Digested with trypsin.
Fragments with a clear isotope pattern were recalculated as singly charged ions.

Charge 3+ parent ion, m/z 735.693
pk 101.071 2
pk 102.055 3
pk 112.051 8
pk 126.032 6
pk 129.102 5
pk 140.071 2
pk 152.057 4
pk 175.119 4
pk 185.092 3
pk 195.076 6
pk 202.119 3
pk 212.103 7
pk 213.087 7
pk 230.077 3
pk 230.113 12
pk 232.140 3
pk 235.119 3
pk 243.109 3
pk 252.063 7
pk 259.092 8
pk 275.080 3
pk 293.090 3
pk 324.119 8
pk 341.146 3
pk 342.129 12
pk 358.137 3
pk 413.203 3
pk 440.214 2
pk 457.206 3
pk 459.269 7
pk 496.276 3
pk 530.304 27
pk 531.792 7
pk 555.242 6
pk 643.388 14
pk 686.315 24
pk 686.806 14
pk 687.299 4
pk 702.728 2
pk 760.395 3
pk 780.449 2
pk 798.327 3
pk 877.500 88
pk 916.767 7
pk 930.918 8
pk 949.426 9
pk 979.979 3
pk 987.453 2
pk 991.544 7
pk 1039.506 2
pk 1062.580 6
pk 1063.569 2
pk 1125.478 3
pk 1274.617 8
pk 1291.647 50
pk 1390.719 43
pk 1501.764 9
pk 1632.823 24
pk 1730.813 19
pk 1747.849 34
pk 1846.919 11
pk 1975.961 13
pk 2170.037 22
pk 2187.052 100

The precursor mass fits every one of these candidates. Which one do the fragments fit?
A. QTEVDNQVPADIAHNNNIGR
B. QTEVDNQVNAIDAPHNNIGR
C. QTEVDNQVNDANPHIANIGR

C; QTEVDNQVNDANPHIANIGR.

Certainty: 99%
Labelled peaks:
  101.071 a1
  102.055 imm E
  175.119 y1
  202.119 a2
  212.103 b2-18
  213.087 b2-17
  230.077 int(DN)
  230.113 b2
  232.140 y2
  235.119 int(PH)
  243.109 int(NQ)
  341.146 b3-18
  342.129 b3-17
  358.137 int(DNQ)
  440.214 b4-18
  457.206 int(VDNQ)
  459.269 y4
  496.276 y9^2+
  530.304 y5
  531.792 y10^2+
  555.242 b5-18
  643.388 y6
  687.299 b6
  780.449 y7
  798.327 b7-17
  877.500 y8
  979.979 y18-17^2+
  991.544 y9
  1062.580 y10
  1125.478 b10-18
  1274.617 y12-17
  1291.647 y12
  1390.719 y13
  1501.764 y14-17
  1632.823 y15
  1730.813 y16-17
  1747.849 y16
  1846.919 y17
  1975.961 y18